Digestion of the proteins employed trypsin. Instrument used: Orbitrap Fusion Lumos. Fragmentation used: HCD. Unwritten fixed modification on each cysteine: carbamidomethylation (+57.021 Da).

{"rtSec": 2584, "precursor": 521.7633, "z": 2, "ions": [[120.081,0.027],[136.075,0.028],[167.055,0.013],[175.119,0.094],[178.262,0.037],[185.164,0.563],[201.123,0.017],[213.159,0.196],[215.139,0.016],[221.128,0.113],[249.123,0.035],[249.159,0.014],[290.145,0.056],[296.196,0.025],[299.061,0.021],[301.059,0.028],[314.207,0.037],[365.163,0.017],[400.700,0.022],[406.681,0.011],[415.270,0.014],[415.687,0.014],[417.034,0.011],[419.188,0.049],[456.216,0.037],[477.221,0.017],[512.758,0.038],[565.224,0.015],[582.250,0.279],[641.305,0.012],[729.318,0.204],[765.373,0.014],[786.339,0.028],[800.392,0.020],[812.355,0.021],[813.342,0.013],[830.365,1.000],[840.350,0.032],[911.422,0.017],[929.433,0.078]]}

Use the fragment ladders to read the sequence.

The precursor's neutral mass is 1041.512 Da, given m/z 521.7633 and charge 2+.

y series from the C-terminal end, starting value H2O + H+ (19.018):
y1 175.119: +156.101 = R
y2 290.145: +115.026 = D
y3 419.188: +129.043 = E
y4 582.250: +163.062 = Y
y5 729.318: +147.068 = F
y6 830.365: +101.047 = T
y7 929.433: +99.068 = V
MH+ minus the last y ion: 113.09 = L/I

For the b series, read from the N-terminus and start from a proton (1.007):
b2 213.159: +212.152 = a gap that fits L/I + V (order open)
b3 314.207: +101.048 = T

The spectrum matches LVTFYEDR, whose calculated mass is 1041.513 Da. These steps cannot tell L from I.

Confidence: very high, 99%
Fragment matches: immonium F (120.081) | immonium Y (136.075) | y1 (175.119) | a2 (185.164) | int. VT (201.123) | b2 (213.159) | int. TF-CO (221.128) | int. TF (249.123) | y2 (290.145) | b3-H2O (296.196) | b3 (314.207) | y5^2 (365.163) | y6-H2O^2 (406.681) | y6^2 (415.687) | y3 (419.188) | y7-H2O^2 (456.216) | precursor-H2O^2 (512.758) | y4-NH3 (565.224) | y4 (582.250) | y5 (729.318) | y6-H2O (812.355) | y6-NH3 (813.342) | y6 (830.365) | y7-H2O (911.422) | y7 (929.433)